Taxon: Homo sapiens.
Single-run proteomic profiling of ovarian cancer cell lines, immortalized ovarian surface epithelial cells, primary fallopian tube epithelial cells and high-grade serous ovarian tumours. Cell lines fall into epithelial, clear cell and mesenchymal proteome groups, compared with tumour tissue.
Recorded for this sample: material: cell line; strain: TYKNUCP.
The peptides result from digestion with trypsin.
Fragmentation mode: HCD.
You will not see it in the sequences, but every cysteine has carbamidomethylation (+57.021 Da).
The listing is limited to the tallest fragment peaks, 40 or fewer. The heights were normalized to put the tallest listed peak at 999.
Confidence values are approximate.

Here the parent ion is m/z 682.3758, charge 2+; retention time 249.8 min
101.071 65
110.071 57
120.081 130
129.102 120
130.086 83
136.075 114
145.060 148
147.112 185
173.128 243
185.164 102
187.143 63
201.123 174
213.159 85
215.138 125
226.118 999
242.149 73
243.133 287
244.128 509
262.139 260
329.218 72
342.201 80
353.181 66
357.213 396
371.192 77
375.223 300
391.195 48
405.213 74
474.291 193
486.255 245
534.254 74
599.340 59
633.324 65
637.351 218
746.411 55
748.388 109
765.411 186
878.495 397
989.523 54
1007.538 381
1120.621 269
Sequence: [Carbamyl]-TVLELQYVLDK [high]
PTMs: carbamylation on the N-terminus
Molecular formula: C62H102N14O20
Calculated monoisotopic mass: 1362.7395 Da
Precursor mass error: -1.8 ppm
Bonds covered: 10 of 10
Source protein: Caprin-1 (CAPRIN1, Q14444)
Protein positions: 148-158
Measured neutral mass: 1362.737 Da
Residues the ladder does not order: none
Peak identities: b2-H2O+ (226.118) | b2+ (244.128) | y7+ (878.495) | b3+ (357.213) | y8+ (1007.538) | y3+ (375.223) | internal LE (243.133) | y9+ (1120.621) | y2+ (262.139) | b4+ (486.255) | y5+ (637.351) | y4+ (474.291) | y6+ (765.411) | y1+ (147.112) | b1+ (145.060) | internal LE-CO (215.138) | y1-H2O+ (129.102) | imm. Y (136.075) | y6-NH3+ (748.388) | internal VL-CO (185.164) | internal VL (213.159) | y1-NH3+ (130.086) | internal VLE (342.201) | internal ELQ (371.192) | internal LQY (405.213) | internal ELQY (534.254) | internal LQ (242.149) | a3+ (329.218) | internal ELQ-H2O (353.181) | imm. Q (101.071) | b5+ (599.340) | b8+ (989.523) | internal QYV (391.195)